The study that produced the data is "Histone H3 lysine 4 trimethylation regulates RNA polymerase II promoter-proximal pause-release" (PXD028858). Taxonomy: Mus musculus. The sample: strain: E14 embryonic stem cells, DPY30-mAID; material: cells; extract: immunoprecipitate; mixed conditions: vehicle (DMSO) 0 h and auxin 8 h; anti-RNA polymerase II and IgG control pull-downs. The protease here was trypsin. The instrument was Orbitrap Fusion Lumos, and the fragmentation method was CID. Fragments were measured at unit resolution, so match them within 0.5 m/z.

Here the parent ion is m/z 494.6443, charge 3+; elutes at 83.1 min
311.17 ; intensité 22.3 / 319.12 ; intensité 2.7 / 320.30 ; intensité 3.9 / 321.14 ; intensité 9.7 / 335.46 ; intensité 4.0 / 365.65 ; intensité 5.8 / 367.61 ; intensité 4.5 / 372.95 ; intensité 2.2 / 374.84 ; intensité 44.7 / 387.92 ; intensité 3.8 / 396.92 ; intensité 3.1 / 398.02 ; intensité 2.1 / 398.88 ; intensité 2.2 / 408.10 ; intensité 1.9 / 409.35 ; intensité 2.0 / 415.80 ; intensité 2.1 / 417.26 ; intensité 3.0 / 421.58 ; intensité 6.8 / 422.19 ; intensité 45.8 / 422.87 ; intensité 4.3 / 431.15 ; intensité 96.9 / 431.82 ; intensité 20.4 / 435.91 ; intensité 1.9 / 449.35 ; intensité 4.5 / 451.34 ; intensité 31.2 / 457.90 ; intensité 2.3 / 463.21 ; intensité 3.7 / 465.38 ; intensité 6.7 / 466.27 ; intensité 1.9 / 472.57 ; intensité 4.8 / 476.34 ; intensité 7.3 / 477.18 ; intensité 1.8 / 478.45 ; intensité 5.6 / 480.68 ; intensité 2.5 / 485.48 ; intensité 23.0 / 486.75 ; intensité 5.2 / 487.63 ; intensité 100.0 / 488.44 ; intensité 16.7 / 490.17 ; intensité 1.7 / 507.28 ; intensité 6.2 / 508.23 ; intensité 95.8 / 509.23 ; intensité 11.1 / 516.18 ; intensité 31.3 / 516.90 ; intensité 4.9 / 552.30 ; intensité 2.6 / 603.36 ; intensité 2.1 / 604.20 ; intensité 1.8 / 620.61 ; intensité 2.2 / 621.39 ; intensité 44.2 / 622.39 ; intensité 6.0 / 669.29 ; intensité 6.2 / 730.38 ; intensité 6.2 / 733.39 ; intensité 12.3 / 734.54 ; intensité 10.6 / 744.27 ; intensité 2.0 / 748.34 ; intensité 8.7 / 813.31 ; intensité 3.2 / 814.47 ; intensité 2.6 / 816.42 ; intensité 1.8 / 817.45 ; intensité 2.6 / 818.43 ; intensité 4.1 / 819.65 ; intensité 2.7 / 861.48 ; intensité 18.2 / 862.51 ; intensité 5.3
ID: [+304.2071]-VESQLLGK[+304.2071]
Estimated confidence: very low
Measured neutral mass: 1480.911 Da
Peak assignments: y_3++ or b_3++ (311.17), b_4++ (374.84), b_5-H2O++ (422.19), b_5++ (431.15), y_1+ (451.34), b_6++ (487.63), y_2+ (508.23), y_2+ 13C (509.23), b_7++ (516.18), y_3+ (621.39), y_3+ 13C (622.39), b_4-H2O+ (730.38), b_4+ (748.34), b_5+ (861.48)